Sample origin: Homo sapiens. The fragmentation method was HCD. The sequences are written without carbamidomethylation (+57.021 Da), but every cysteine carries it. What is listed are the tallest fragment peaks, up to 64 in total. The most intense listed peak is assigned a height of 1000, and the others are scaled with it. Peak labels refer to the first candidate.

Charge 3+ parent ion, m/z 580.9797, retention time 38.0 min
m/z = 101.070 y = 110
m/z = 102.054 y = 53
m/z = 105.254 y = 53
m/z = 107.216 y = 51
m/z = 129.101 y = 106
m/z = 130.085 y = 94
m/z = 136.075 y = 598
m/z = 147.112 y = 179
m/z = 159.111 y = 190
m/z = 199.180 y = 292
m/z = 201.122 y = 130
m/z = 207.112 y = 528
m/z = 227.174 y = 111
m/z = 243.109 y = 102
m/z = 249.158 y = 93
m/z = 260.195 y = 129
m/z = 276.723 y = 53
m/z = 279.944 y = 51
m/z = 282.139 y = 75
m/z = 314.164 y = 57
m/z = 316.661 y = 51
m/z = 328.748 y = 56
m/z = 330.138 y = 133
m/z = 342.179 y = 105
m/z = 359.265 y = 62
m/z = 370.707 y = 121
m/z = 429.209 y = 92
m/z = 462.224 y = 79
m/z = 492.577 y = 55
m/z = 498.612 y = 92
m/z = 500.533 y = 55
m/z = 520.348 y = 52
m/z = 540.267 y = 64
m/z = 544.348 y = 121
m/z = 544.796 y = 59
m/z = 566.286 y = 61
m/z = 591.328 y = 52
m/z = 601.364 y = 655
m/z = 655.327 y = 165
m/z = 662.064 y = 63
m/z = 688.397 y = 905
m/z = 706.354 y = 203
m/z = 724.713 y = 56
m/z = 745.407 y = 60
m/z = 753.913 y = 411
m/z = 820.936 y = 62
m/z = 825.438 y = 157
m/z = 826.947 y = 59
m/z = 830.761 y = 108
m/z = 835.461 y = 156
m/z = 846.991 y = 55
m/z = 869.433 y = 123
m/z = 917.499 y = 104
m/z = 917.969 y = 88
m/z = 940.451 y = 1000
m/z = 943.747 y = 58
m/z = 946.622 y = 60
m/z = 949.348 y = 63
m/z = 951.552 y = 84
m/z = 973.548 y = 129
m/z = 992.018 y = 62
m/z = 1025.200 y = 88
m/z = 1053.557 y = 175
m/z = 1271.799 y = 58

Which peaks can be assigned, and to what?
147.112 (y1) | 260.195 (y2) | 359.265 (y3) | 544.348 (y5) | 601.364 (y6) | 688.397 (y7) | 973.548 (y10) | 753.913 (y14²⁺) | 835.461 (y15²⁺) | 655.327 (b5) | 825.438 (b7) | 940.451 (b8) | 1053.557 (b9) | 129.101 (y1-H2O) | 130.085 (y1-NH3) | 745.407 (y14-NH3²⁺) | 826.947 (y15-NH3²⁺) | 462.224 (b8-NH3²⁺) | 207.112 (a2) | 201.122 (internal-LS) | 243.109 (internal-GGQ) | 330.138 (internal-SGGQ) | 342.179 (internal-GGQV) | 101.070 (Imm-Q) | 136.075 (Imm-Y)

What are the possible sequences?
AYTRYLGDLSGGQVLK, secure

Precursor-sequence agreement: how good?
The theoretical value, m/z 580.9808, yields a relative error of -1.9 ppm.